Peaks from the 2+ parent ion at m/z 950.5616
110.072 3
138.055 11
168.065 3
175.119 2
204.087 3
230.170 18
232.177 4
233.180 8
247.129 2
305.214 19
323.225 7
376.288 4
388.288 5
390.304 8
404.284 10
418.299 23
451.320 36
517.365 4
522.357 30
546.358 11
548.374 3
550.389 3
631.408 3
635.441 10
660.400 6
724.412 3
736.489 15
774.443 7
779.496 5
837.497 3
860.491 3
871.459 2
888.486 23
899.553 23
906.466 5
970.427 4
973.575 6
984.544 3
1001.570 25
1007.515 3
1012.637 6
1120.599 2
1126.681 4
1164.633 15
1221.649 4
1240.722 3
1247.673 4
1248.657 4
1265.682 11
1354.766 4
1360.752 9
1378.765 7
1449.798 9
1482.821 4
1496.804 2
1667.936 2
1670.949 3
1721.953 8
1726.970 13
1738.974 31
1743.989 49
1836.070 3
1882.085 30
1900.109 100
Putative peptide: [TMTpro]-LQNNNIYTIAK[TMTpro]
Assignment confidence: 99%
Modifications: a TMTpro tag on the N-terminus and a TMTpro tag on K11
Molecular formula: C73[13C]14H144N18[15N]4O24
Theoretical neutral mass: 1899.1075 Da
Error: +0.6 ppm
Share of listed intensity explained: 62%
Bond coverage: 10 of 10
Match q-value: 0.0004
Peak identities:
110.072 3 ?
138.055 11 ?
168.065 3 ?
175.119 2 ?
204.087 3 ?
230.170 18 ?
232.177 4 ?
233.180 8 ?
247.129 2 ?
305.214 19 whole tag
323.225 7 ?
376.288 4 ?
388.288 5 ?
390.304 8 a1
404.284 10 ?
418.299 23 b1
451.320 36 y1
517.365 4 ?
522.357 30 y2
546.358 11 b2
548.374 3 ?
550.389 3 ?
631.408 3 ?
635.441 10 y3
660.400 6 b3
724.412 3 ?
736.489 15 y4
774.443 7 b4
779.496 5 ?
837.497 3 ?
860.491 3 a5
871.459 2 b5-NH3
888.486 23 b5
899.553 23 y5
906.466 5 ?
970.427 4 ?
973.575 6 a6
984.544 3 b6-NH3
1001.570 25 b6
1007.515 3 ?
1012.637 6 y6
1120.599 2 ?
1126.681 4 y7
1164.633 15 b7
1221.649 4 ?
1240.722 3 y8
1247.673 4 b8-H2O
1248.657 4 b8-NH3
1265.682 11 b8
1354.766 4 y9
1360.752 9 b9-H2O
1378.765 7 b9
1449.798 9 b10
1482.821 4 y10
1496.804 2 ?
1667.936 2 ?
1670.949 3 ?
1721.953 8 ?
1726.970 13 ?
1738.974 31 ?
1743.989 49 ?
1836.070 3 ?
1882.085 30 ?
1900.109 100 parent

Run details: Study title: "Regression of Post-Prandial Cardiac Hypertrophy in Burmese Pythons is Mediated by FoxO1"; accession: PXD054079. The material is from Python bivittatus. Sample conditions: material: heart ventricle tissue; mixed: pooled feeding timepoints (TMT multiplex). Enzyme used for proteolysis: trypsin. The measurements were made on Q Exactive HF-X. The software merged each recognised isotope cluster into one peak at charge 1.